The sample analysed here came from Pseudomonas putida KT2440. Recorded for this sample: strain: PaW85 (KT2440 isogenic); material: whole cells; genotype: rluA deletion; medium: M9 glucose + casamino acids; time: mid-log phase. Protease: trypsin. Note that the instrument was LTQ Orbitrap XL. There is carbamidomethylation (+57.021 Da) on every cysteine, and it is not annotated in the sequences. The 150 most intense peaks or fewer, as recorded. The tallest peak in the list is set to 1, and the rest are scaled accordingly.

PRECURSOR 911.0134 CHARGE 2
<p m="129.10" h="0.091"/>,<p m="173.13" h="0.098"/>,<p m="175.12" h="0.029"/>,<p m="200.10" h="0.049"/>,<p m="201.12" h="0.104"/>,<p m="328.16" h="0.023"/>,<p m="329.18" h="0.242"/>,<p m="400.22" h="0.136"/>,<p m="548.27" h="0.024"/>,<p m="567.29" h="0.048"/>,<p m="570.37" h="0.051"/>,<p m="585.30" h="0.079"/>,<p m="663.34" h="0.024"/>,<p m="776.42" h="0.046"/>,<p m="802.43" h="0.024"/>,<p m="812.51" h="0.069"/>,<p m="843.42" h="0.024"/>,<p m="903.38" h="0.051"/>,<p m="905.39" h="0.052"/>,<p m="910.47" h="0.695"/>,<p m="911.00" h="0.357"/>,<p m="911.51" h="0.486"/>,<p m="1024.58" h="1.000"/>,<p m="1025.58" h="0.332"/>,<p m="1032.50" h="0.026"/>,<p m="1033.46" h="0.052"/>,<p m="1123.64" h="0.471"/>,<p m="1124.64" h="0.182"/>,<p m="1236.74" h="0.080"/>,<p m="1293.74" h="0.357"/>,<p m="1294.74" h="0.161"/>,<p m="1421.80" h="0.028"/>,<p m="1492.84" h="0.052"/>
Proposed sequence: SIQAQGIVPDIEVRPAK - very high, 99%
Theoretical neutral mass: 1820.0156 Da; Error: -1.8 ppm; Intensity explained: 66%; Bonds covered: 10 of 16; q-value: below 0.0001; Source protein: Carboxy-terminal-processing protease (ctpA, Q88CX2); Residues: 360-376; Precursor neutral mass: 1820.012 Da; Order taken from the database: S1-I2, P9-D10, I11-E12, V13-P15, A16-K17
Peak identities: 1024.58 y(9), 1123.64 y(10), 1293.74 y(12), 1025.58 y(9) 13C, 329.18 b(3), 1124.64 y(10) 13C, 1294.74 y(12) 13C, 400.22 b(4), 201.12 b(2), 173.13 a(2), 129.10 y(1)-H2O, 1236.74 y(11), 585.30 b(6), 812.51 y(7), 1492.84 y(14), 570.37 y(5), 200.10 int. QA, 567.29 b(6)-H2O, 1421.80 y(13), 802.43 b(15)++, 328.16 int. QAQ